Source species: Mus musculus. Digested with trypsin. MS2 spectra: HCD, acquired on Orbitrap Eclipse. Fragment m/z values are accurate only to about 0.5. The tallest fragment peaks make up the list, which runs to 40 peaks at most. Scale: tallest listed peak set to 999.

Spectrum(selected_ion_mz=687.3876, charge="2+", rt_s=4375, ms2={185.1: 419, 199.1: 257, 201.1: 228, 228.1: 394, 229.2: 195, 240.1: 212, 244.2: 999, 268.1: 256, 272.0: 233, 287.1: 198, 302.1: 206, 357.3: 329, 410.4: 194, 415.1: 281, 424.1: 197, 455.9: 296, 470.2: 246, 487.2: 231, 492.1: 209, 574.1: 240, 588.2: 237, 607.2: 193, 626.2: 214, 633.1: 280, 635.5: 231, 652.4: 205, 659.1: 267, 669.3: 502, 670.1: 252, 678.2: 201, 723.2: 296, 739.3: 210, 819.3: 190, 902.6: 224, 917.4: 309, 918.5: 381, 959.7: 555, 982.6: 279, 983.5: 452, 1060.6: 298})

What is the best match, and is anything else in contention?
1. PSTEGYIAVVLPK: secure

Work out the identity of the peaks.
244.2 y2 | 357.3 y3 | 626.2 y6 | 739.3 y7 | 902.6 y8 | 959.7 y9 | 185.1 b2 | 415.1 b4 | 635.5 b6 | 819.3 b8 | 918.5 b9 | 268.1 b3-H2O | 678.2 parent-H2O++

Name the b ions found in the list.
b2, b4, b6, b8 and b9.